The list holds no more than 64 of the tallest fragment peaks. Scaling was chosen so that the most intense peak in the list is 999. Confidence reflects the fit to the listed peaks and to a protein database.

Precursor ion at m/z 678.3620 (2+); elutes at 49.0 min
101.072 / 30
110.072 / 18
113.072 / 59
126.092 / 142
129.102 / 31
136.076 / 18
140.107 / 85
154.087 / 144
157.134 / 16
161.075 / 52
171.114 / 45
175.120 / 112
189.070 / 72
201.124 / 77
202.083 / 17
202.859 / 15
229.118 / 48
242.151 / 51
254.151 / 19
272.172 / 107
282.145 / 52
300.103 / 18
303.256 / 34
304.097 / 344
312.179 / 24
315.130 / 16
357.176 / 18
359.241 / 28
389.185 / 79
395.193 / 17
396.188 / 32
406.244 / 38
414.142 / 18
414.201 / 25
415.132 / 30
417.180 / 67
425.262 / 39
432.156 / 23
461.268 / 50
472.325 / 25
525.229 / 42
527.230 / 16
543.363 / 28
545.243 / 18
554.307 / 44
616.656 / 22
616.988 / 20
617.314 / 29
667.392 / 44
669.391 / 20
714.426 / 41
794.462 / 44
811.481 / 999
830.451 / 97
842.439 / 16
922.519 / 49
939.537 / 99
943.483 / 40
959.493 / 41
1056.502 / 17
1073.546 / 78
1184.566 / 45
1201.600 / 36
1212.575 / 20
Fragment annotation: 101.072 (immonium Q), 161.075 (a2), 175.120 (y1), 189.070 (b2), 201.124 (DL-28 internal), 229.118 (DL internal), 242.151 (LQ internal), 304.097 (b3), 357.176 (DLQ internal), 359.241 (y2), 389.185 (a4), 406.244 (y7^2), 417.180 (b4), 472.325 (y3), 527.230 (b5-18), 543.363 (y4), 545.243 (b5), 714.426 (y6), 811.481 (y7), 922.519 (y8-17), 939.537 (y8)
Best candidate: GMDLQPGNALK(+56.03)R
Reliability: 90%
Competing matches: nothing close
Modifications: propionylation on K11 | Chemical formula: C57H98N18O18S | Theoretical neutral mass: 1354.7027 Da | Intensity explained: 57% | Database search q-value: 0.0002 | Measured neutral mass: 1354.709 Da | Residues whose order the peaks leave open: G1-M2, G7-N8

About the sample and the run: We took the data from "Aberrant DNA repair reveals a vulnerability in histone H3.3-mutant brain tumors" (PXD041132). The sample derives from Homo sapiens. Digestion was done with trypsin. The mass spectrometer used was Q Exactive HF, with HCD as the fragmentation method.